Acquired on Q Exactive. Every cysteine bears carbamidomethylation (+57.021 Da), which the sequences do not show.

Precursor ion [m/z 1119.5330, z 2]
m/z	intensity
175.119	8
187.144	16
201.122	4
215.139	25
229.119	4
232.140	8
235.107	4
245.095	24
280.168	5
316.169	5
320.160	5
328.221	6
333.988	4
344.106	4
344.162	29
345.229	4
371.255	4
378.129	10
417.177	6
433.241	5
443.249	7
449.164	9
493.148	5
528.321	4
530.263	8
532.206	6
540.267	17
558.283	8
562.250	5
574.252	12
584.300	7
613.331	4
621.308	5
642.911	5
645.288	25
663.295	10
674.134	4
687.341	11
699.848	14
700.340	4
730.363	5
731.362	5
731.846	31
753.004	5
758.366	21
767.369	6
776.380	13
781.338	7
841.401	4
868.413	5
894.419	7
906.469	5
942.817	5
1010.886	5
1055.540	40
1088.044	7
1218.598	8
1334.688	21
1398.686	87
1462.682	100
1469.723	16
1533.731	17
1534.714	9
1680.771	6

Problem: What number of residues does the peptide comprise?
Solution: 19 amino acid residues.

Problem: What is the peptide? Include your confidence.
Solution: TLLDDFAPM[Oxidation]VPQLCEM[Oxidation]LGR - 99%

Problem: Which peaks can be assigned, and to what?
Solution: 175.12 y1, 187.14 a2, 201.12 int(LD-28), 215.14 b2, 229.12 int(LD), 232.14 y2, 245.10 int(PM[Oxidation]), 316.17 int(FAP), 328.22 b3, 344.16 int(PM[Oxidation]V), 345.23 y3, 378.13 int(DDF), 443.25 b4, 449.16 int(DDFA), 540.27 b5-18, 558.28 b5, 621.31 y5, 687.34 b6-18, 699.85 y12-64^2, 700.34 y12-64^2+i, 731.85 y12^2, 758.37 b7-18, 767.37 y13^2, 776.38 b7, 781.34 y6, 894.42 y7, 1055.54 y9-64, 1218.60 y10, 1398.69 y12-64, 1462.68 y12, 1469.72 y13-64, 1533.73 y13, 1534.71 y13+i, 1680.77 y14

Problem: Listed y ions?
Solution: y1, y2, y3, y5, y6, y7, y10, y12, y13 and y14.

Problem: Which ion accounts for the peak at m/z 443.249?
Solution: At m/z 443.249 the ion is b4, which denotes the first 4 residues (TLLD), charge 1+.

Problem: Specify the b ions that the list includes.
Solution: b2, b3, b4, b5 and b7.

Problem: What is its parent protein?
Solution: Importin-13 (IPO13, O94829), residues 715 to 733.